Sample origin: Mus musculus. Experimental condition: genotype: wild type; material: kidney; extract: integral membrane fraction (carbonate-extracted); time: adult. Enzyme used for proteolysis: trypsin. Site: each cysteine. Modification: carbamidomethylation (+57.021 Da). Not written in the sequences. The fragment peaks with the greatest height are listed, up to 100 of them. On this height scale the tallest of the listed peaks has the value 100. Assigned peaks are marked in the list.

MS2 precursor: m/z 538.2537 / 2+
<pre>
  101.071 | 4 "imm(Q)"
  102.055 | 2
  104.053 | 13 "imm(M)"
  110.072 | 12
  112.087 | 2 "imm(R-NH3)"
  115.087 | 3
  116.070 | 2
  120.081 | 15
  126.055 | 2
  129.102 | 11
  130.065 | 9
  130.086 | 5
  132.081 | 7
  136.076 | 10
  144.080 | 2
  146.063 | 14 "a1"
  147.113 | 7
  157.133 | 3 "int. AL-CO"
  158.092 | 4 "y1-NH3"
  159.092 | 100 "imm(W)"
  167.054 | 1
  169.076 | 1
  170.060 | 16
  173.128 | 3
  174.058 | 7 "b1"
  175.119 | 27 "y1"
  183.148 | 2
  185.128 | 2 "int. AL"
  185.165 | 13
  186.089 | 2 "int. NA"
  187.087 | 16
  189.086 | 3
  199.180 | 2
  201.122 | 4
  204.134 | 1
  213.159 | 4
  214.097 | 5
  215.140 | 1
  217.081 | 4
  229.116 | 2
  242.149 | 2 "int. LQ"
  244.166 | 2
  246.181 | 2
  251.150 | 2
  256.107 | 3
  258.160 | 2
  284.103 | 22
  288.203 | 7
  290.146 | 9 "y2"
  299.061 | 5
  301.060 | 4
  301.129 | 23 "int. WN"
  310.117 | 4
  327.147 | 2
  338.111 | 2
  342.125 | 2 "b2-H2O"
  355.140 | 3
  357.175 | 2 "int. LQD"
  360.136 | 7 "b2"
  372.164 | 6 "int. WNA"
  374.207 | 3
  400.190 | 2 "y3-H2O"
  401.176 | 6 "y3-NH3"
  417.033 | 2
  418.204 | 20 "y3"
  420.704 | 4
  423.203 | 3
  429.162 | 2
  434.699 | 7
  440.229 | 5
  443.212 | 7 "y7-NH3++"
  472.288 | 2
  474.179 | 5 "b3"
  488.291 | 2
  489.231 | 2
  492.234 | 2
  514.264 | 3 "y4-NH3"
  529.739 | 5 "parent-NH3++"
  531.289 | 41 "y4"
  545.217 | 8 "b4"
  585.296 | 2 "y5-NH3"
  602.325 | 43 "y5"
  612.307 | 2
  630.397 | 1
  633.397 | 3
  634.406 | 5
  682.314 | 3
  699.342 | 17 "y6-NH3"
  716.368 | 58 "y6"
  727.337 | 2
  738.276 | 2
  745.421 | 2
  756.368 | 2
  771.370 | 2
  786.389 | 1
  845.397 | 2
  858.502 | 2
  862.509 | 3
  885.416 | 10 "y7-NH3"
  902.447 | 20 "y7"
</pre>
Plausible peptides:
  [Acetyl]-MWNALQDR (confidence 99%)
PTMs: acetylation on the N-terminus; Formula: C46H70N14O14S; Calculated monoisotopic mass: 1074.4917 Da; Cleavages seen: 7 of 7; From protein: Glutamate carboxypeptidase 2 (Folh1, O35409); Taxon: Mus musculus; Residues whose order the peaks leave open: none